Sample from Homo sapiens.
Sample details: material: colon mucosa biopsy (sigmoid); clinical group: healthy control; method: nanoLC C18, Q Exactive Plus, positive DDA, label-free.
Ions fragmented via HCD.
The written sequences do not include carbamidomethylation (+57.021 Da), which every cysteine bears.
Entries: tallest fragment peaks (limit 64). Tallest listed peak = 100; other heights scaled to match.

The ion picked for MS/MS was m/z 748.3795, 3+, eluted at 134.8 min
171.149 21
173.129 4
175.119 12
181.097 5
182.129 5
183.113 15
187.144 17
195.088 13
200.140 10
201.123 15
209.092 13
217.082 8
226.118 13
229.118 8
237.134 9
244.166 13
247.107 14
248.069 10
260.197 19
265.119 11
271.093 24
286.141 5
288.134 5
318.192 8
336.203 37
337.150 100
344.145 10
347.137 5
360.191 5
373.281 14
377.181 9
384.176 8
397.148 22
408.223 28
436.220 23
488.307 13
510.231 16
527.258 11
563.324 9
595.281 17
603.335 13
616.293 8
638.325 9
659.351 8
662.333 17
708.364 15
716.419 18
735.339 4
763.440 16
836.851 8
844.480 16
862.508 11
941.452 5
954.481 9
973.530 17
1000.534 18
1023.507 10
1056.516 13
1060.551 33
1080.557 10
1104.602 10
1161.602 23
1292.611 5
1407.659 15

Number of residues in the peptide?
It contains 20 residues.

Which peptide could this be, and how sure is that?
* VVHGSDLKDMTSEQLDDILK (firm, 99%)

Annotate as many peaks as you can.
{"y2": 260.20, "y3": 373.28, "y3(2+)": 187.14, "y4": 488.31, "y5": 603.34, "y6": 716.42, "y7": 844.48, "y9": 1060.55, "y10": 1161.60, "y12": 1407.66, "b3": 336.20, "b6": 595.28, "b7": 708.36, "b3-18": 318.19, "a2": 171.15, "internal LDD": 344.15, "internal HGSD": 397.15}

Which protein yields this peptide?
Sodium/potassium-transporting ATPase subunit alpha-1 (ATP1A1, P05023), residues 664 to 683.